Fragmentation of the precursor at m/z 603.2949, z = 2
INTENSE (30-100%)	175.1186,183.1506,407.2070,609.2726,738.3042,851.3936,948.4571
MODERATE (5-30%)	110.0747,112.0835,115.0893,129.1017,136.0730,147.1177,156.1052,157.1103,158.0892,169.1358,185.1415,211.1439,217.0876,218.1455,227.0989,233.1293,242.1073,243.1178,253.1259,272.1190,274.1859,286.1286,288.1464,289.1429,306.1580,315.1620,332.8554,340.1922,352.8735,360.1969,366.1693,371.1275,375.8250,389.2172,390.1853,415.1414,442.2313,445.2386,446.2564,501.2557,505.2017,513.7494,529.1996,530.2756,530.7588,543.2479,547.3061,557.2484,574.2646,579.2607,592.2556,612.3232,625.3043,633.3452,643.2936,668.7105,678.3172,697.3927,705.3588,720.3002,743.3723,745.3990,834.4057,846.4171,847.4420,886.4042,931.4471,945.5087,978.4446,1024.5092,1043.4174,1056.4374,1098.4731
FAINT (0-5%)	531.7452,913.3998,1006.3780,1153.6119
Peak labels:
175.1186: y1
306.1580: y2
407.2070: y3
609.2726: y5
738.3042: y6
851.3936: y7
948.4571: y8
288.1464: y2-H2O
390.1853: y3-NH3
505.2017: y4-NH3
720.3002: y6-H2O
643.2936: PIESDT internal
Peptide call: SGIPIESDTMR
Confidence: 99%
Modified residues: none | Molecular formula: C49H84N14O19S | Precursor mass error: -0.4 ppm | Explained intensity: 36% | Bonds covered: 7 of 10 | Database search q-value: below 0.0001 | Order taken from the database: S1-I3, S7-D8

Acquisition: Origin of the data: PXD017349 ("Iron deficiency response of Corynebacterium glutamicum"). Species: Corynebacterium glutamicum ATCC 13032. Conditions of this sample: strain: ATCC 13032; genotype: wild type; material: cells; medium: glucose minimal medium; time: late exponential phase; treatment: regular iron; dose: 36 µM iron. Proteins were subjected to digestion with trypsin. The spectra were recorded on TripleTOF 6600.